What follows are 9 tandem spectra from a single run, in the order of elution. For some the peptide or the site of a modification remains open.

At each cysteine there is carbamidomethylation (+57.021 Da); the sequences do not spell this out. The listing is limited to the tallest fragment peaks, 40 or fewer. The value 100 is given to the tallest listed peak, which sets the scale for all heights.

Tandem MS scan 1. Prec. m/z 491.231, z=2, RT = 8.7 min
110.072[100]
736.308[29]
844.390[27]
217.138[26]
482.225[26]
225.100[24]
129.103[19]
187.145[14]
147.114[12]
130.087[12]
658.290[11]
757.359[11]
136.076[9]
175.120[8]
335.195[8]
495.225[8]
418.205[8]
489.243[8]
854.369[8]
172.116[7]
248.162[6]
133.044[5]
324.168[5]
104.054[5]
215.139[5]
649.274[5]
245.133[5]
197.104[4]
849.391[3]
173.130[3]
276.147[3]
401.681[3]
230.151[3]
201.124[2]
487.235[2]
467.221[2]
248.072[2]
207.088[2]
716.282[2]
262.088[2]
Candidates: {"HSVYCSTK": "99%"}
Peaks accounted for:
| m/z | ion |
|---|---|
| 110.07 | imm. H |
| 129.10 | y1-H2O |
| 130.09 | y1-NH3 |
| 133.04 | imm. C(cam) |
| 136.08 | imm. Y |
| 147.11 | y1 |
| 197.10 | a2 |
| 207.09 | b2-H2O |
| 225.10 | b2 |
| 230.15 | y2-H2O |
| 248.07 | int. CS |
| 248.16 | y2 |
| 324.17 | b3 |
| 335.20 | y3 |
| 482.23 | precursor-H2O++ |
| 487.24 | b4 |
| 495.23 | y4 |
| 658.29 | y5 |
| 716.28 | b6-H2O |
| 757.36 | y6 |
| 844.39 | y7 |

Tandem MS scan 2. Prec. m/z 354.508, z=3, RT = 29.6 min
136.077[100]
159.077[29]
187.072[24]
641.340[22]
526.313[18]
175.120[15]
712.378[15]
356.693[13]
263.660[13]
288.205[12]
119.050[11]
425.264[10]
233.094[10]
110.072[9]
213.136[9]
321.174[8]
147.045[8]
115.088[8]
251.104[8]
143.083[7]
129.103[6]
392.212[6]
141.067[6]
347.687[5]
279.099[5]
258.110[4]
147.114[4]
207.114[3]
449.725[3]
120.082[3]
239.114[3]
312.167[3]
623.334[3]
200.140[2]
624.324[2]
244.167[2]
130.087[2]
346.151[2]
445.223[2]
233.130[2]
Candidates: {"YDAADTHLR": "99%"}
Peaks accounted for:
| m/z | ion |
|---|---|
| 110.07 | imm. H |
| 115.09 | int. AA-CO |
| 136.08 | imm. Y |
| 143.08 | int. AA |
| 159.08 | int. DA-CO |
| 175.12 | y1 |
| 187.07 | int. DA |
| 213.14 | y3++ |
| 239.11 | int. TH |
| 251.10 | a2 |
| 258.11 | int. DAA |
| 263.66 | y4++ |
| 279.10 | b2 |
| 288.21 | y2 |
| 312.17 | y5-H2O++ |
| 321.17 | y5++ |
| 347.69 | y6-H2O++ |
| 356.69 | y6++ |
| 392.21 | y7++ |
| 425.26 | y3 |
| 449.73 | y8++ |
| 526.31 | y4 |
| 623.33 | y5-H2O |
| 641.34 | y5 |
| 712.38 | y6 |

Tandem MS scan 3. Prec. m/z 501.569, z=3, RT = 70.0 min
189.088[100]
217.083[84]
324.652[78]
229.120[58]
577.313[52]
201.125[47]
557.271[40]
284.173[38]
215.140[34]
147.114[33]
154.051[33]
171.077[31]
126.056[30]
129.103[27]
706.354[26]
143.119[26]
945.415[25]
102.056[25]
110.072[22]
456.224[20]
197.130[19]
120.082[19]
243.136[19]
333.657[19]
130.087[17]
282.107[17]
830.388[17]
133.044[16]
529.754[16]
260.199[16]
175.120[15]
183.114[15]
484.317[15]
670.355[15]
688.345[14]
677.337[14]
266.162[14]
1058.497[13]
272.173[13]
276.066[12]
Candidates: {"SEVEIDCLTGDHK": "99%"}
Peaks accounted for:
| m/z | ion |
|---|---|
| 102.06 | imm. E |
| 110.07 | imm. H |
| 129.10 | y1-H2O |
| 130.09 | y1-NH3 |
| 133.04 | imm. C(cam) |
| 147.11 | y1 |
| 189.09 | a2 |
| 217.08 | b2 |
| 266.16 | y2-H2O |
| 284.17 | y2 |
| 456.22 | y4 |
| 529.75 | y9++ |
| 557.27 | y5 |
| 670.36 | y6 |
| 830.39 | y7 |
| 945.42 | y8 |
| 1058.50 | y9 |

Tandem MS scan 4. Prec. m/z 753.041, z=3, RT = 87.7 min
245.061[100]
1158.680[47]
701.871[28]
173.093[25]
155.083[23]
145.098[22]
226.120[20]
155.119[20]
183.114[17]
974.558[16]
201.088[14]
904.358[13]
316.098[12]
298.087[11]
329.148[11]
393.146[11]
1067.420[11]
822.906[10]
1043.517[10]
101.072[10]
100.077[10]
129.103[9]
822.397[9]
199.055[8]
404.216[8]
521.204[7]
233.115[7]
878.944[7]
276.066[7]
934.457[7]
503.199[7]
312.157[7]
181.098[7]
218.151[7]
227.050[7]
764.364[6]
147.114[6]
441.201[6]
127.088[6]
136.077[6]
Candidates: {"ATAEQISSQTGNKVHAIQCDV": "90%"}
Peaks accounted for:
| m/z | ion |
|---|---|
| 100.08 | y1-H2O |
| 101.07 | imm. Q |
| 145.10 | a2 |
| 155.08 | b2-H2O |
| 173.09 | b2 |
| 226.12 | b3-H2O |
| 233.12 | y2 |
| 329.15 | int. AEQ |
| 393.15 | y3 |
| 503.20 | y4-H2O |
| 521.20 | y4 |
| 822.40 | y15++ |
| 822.91 | y15++ iso1 |
| 878.94 | y16++ |
| 934.46 | y17-NH3++ |

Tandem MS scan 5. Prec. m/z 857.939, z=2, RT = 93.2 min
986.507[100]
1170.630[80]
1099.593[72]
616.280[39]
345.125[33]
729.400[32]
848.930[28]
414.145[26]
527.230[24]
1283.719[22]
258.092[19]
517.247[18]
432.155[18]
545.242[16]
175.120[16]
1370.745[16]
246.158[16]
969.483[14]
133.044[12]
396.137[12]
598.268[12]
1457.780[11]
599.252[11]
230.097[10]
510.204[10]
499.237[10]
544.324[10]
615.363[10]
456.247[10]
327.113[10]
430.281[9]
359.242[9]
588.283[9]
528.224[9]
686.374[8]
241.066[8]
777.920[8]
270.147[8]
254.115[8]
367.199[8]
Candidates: {"CPSSLAIQENANALAR": "99%"}
Peaks accounted for:
| m/z | ion |
|---|---|
| 133.04 | a1 |
| 175.12 | y1 |
| 230.10 | a2 |
| 246.16 | y2 |
| 258.09 | b2 |
| 327.11 | b3-H2O |
| 345.13 | b3 |
| 359.24 | y3 |
| 414.15 | b4-H2O |
| 430.28 | y4 |
| 432.16 | b4 |
| 456.25 | int. PSSLA |
| 517.25 | a5 |
| 527.23 | b5-H2O |
| 544.32 | y5 |
| 545.24 | b5 |
| 588.28 | a6 |
| 598.27 | b6-H2O |
| 615.36 | y6 |
| 616.28 | b6 |
| 729.40 | y7 |
| 777.92 | y15++ |
| 848.93 | precursor-H2O++ |
| 969.48 | y9-NH3 |
| 986.51 | y9 |
| 1099.59 | y10 |
| 1170.63 | y11 |
| 1283.72 | y12 |
| 1370.75 | y13 |
| 1457.78 | y14 |

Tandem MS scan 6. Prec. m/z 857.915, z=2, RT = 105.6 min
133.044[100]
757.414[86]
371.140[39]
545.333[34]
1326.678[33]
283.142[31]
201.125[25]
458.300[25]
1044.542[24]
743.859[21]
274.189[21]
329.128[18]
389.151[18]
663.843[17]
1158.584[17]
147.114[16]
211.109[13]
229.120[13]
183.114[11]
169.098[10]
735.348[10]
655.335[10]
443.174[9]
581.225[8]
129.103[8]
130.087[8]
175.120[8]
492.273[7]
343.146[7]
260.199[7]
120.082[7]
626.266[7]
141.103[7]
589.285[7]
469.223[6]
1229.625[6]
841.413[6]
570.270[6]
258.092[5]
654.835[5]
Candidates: {"EVCPANWTPDSPTIK": "99%"}
Peaks accounted for:
| m/z | ion |
|---|---|
| 129.10 | y1-H2O |
| 130.09 | y1-NH3 |
| 133.04 | imm. C(cam) |
| 141.10 | int. PA-CO |
| 147.11 | y1 |
| 169.10 | int. PA |
| 201.13 | a2 |
| 211.11 | b2-H2O |
| 229.12 | b2 |
| 258.09 | int. CP |
| 260.20 | y2 |
| 283.14 | int. PAN |
| 329.13 | int. CPA |
| 371.14 | b3-H2O |
| 389.15 | b3 |
| 443.17 | int. CPAN |
| 458.30 | y4 |
| 469.22 | int. PANW |
| 545.33 | y5 |
| 570.27 | int. PANWT |
| 654.84 | y12-H2O++ |
| 655.34 | y12-NH3++ |
| 663.84 | y12++ |
| 735.35 | y13-NH3++ |
| 743.86 | y13++ |
| 757.41 | y7 |
| 1044.54 | y9 |
| 1158.58 | y10 |
| 1229.63 | y11 |
| 1326.68 | y12 |

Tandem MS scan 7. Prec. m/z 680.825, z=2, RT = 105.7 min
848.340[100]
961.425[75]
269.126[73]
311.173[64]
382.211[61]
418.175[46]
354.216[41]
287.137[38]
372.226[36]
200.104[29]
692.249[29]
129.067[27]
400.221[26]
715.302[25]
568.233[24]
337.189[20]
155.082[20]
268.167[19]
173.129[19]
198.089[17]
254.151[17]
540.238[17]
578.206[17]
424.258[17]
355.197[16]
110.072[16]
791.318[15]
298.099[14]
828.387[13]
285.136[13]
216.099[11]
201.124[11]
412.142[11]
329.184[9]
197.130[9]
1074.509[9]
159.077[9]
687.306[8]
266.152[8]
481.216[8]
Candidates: {"AGASIIGVNCHFD": "99%"}
Peaks accounted for:
| m/z | ion |
|---|---|
| 110.07 | imm. H |
| 129.07 | b2 |
| 159.08 | int. AS |
| 173.13 | int. SI-CO |
| 198.09 | int. GAS-H2O |
| 200.10 | b3 |
| 201.12 | int. SI |
| 216.10 | int. GAS |
| 269.13 | b4-H2O |
| 285.14 | int. HF |
| 287.14 | b4 |
| 298.10 | int. CH |
| 329.18 | int. GASI |
| 372.23 | a5 |
| 382.21 | b5-H2O |
| 400.22 | b5 |
| 412.14 | int. NCH |
| 418.18 | y3 |
| 481.22 | y8++ |
| 578.21 | y4 |
| 692.25 | y5 |
| 791.32 | y6 |
| 848.34 | y7 |
| 961.43 | y8 |
| 1074.51 | y9 |

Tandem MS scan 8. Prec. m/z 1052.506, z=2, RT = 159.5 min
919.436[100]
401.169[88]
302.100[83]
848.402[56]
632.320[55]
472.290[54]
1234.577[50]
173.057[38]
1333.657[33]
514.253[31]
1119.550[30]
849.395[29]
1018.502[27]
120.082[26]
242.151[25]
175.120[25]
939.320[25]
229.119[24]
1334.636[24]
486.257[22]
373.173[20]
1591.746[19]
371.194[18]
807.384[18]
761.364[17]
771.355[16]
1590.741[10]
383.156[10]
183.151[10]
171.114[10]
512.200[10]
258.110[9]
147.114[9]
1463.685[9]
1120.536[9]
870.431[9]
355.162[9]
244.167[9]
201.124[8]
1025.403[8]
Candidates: {"GDEVIQEVDTVASECPSLR": "99%"}
Peaks accounted for:
| m/z | ion |
|---|---|
| 171.11 | int. VA |
| 173.06 | b2 |
| 175.12 | y1 |
| 201.12 | int. TV |
| 229.12 | int. EV |
| 242.15 | int. IQ |
| 258.11 | int. QE |
| 302.10 | b3 |
| 371.19 | int. IQE |
| 373.17 | a4 |
| 383.16 | b4-H2O |
| 401.17 | b4 |
| 472.29 | y4 |
| 486.26 | a5 |
| 514.25 | b5 |
| 632.32 | y5 |
| 761.36 | y6 |
| 771.36 | b7 |
| 848.40 | y7 |
| 870.43 | b8 |
| 919.44 | y8 |
| 1018.50 | y9 |
| 1119.55 | y10 |
| 1234.58 | y11 |
| 1333.66 | y12 |
| 1590.74 | y14 |
| 1591.75 | y14 iso1 |

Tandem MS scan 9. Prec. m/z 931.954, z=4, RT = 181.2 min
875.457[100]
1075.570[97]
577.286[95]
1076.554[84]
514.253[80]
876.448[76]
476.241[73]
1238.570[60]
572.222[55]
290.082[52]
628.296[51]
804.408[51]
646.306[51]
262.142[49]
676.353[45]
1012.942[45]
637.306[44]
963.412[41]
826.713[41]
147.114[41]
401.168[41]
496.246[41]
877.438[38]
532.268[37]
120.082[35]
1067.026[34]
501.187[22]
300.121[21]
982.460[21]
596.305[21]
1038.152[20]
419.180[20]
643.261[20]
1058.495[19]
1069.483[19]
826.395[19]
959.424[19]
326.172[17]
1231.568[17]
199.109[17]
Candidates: {"EFVDAEGAKTSETINPTDGSVICQ[+0.9840]VSLAQVTDVDK": "60%", "EFVDAEGAKTSETIN[+0.9840]PTDGSVICQVSLAQVTDVDK": "25%", "other": "15%"}
Peaks accounted for (best match):
| m/z | ion |
|---|---|
| 120.08 | imm. F |
| 147.11 | y1 |
| 262.14 | y2 |
| 419.18 | int. TSET |
| 476.24 | y4 |
| 577.29 | y5 |
| 676.35 | y6 |
| 804.41 | y7 |
| 875.46 | y8 |
| 1058.50 | y20-NH3++ |
| 1067.03 | y20++ |
| 1075.57 | y10 |

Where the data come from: Sampled organism(s): Homo sapiens. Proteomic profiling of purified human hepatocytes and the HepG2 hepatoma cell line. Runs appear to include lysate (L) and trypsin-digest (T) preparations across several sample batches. Sample conditions: method: Q Exactive, LC-MS/MS. MS2 fragmentation method: HCD.